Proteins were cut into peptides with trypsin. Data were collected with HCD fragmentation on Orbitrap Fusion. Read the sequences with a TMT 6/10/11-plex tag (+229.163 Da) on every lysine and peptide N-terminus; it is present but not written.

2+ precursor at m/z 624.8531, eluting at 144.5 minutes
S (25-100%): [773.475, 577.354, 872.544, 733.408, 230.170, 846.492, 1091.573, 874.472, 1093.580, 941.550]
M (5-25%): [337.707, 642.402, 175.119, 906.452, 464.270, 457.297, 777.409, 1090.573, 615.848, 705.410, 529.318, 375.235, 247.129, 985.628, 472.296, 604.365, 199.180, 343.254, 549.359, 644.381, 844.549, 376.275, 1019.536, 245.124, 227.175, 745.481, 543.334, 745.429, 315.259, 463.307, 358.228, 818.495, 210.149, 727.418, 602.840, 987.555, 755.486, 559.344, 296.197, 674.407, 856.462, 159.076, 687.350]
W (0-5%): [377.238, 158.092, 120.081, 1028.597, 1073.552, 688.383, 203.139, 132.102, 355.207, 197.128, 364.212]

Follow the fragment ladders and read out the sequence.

The precursor appears at m/z 624.8531 with charge 2+; its neutral mass is 1247.692 Da.

For the y series, read from the C-terminus and start from water plus a proton (19.018):
y1 175.119: +156.101 = R
y3 375.235: +200.116 = a mass that would fit L/I + S, or T + V
y(n) 777.409: +402.174 = unidentified residues
y(n) 906.452: +129.043 = E
Remaining mass between the last y ion and MH+: 342.25 = L/I with the terminal +229.16

b series, reading in from the N-terminus, initial value a proton (1.007):
b1 343.254: +342.247 = L/I with the terminal +229.16
b2 472.296: +129.042 = E
b3 543.334: +71.038 = A
b4 644.381: +101.047 = T
b5 745.429: +101.048 = T
b6 874.472: +129.043 = E
b7 987.555: +113.083 = L/I
Gap between the last b ion and the whole peptide (MH+, less water): 243.13 = a mass that would fit R + S

Between the cleavages of b 987.555 and y 175.119, by the precursor mass: 87.03 = S

Assigned peptide LEATTELSR, theoretical mass 1247.692 Da. The mass differences alone cannot distinguish L from I.

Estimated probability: 0.99
Peak annotations: 230.170 (cleaved tag) | 874.472 (b6) | 175.119 (y1) | 906.452 (y8) | 777.409 (y7) | 615.848 (precursor-18^2+) | 375.235 (y3) | 472.296 (b2) | 343.254 (b1) | 644.381 (b4) | 245.124 (y2-17) | 543.334 (b3) | 745.429 (b5) | 315.259 (a1) | 727.418 (b5-18) | 987.555 (b7) | 856.462 (b6-18) | 158.092 (y1-17)
Probable second peptide in the scan: AVEILADIIQNSK/3 at m/z 624.71, with 376.275 (y1) | 463.307 (y2) | 529.318 (b3) | 577.354 (y3) | 642.402 (b4) | 705.410 (y4) | 755.486 (b5) | 818.495 (y5) | 941.550 (b7)